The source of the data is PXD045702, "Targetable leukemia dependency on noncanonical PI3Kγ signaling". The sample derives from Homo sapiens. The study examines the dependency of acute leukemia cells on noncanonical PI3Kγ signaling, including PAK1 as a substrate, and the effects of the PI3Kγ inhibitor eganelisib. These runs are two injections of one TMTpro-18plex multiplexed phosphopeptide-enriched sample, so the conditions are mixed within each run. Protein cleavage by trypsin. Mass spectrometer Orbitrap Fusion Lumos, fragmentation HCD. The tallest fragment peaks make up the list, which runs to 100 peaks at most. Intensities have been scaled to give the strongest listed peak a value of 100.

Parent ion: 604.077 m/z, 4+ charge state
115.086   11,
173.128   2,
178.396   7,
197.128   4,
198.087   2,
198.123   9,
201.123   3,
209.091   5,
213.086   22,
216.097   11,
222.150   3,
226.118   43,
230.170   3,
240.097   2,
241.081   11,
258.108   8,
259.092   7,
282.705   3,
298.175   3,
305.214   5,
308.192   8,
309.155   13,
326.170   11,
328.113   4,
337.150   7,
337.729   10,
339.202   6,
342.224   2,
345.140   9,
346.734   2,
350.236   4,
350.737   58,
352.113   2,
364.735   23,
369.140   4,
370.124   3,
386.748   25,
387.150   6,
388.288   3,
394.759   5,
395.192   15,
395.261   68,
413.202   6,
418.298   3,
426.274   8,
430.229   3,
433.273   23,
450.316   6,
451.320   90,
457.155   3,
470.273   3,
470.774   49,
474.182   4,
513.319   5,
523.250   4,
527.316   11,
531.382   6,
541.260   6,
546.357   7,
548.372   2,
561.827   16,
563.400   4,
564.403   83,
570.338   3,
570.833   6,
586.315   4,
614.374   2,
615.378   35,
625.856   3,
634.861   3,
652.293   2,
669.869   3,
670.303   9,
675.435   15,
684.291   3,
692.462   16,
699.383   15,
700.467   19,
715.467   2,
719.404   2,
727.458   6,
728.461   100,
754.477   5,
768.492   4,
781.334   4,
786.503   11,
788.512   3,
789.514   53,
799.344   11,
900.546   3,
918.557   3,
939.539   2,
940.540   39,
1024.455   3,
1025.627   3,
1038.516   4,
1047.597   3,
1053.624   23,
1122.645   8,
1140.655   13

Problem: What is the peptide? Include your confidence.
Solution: [TMTpro]-QIS[Phospho]LPDLSQEEPQLK[TMTpro]
Match confidence: confident

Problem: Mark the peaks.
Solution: 451.320 = y1+, 564.403 = y2+, 282.705 = y2++, 692.462 = y3+, 346.734 = y3++, 789.514 = y4+, 395.261 = y4++, 918.557 = y5+, 1047.597 = y6+, 433.273 = b1+, 546.357 = b2+, 1038.516 = b6+, 675.435 = y3-NH3+, 386.748 = y4-NH3++, 900.546 = y5-H2O+, 615.378 = b3-H3PO4+, 728.461 = b4-H3PO4+, 940.540 = b6-H3PO4+, 1053.624 = b7-H3PO4+, 1140.655 = b8-H3PO4+, 173.128 = int LS-CO, 198.087 = int SQ-H2O, 198.123 = int PQ-CO, 201.123 = int LS, 213.086 = int PD, 216.097 = int SQ, 226.118 = int PQ, 240.097 = int QE-H2O, 241.081 = int EE-H2O, 258.108 = int QE, 259.092 = int EE, 326.170 = int LPD, 339.202 = int PQL, 345.140 = int SQE, 369.140 = int QEE-H2O, 387.150 = int QEE, 413.202 = int PDLS, 474.182 = int SQEE, 541.260 = int PDLSQ, 670.303 = int PDLSQE, 305.214 = tag ion

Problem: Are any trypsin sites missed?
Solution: None were missed.

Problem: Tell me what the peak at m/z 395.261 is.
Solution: Peak at m/z 395.261, assigned y4++: the last 4 residues (PQLK), charge 2+.

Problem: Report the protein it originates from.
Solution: Mitochondrial fission regulator 1 (MTFR1, Q15390), residues 117 to 131.

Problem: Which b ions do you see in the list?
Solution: b1, b2 and b6.